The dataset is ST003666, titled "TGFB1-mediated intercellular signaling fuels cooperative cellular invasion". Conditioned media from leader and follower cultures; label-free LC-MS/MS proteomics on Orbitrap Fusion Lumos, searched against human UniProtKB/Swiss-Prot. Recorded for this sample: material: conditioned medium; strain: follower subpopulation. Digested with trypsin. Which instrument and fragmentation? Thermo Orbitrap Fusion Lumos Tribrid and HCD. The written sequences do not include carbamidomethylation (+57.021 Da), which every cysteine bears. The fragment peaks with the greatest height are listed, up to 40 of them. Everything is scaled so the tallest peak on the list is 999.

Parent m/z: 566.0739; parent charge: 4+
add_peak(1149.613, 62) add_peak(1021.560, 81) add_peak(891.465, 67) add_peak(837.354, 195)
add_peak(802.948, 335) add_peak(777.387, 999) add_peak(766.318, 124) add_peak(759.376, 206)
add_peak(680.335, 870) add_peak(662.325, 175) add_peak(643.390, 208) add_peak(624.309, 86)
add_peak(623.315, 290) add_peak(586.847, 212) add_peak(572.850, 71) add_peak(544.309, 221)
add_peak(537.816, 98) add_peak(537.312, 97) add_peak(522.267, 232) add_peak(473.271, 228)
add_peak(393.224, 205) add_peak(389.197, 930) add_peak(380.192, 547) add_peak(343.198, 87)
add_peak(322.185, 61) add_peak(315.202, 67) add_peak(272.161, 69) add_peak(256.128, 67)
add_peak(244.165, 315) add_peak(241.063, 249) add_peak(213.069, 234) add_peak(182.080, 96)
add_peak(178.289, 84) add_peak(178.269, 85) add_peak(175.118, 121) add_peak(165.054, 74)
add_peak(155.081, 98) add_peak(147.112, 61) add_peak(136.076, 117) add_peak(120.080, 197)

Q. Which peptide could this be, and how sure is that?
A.
  SALALQHRPVVLFGDLAGTAPK - 99%

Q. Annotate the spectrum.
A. y1 (147.112); y2 (244.165); y3 (315.202); y5 (473.271); y6 (544.309); b3 (272.161); b4 (343.198); b10(2+) (537.312); b11(2+) (586.847); b12(2+) (643.390); b15(2+) (802.948); immonium F (120.080); b10(2+)+i (537.816)

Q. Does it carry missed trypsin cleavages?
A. No missed sites.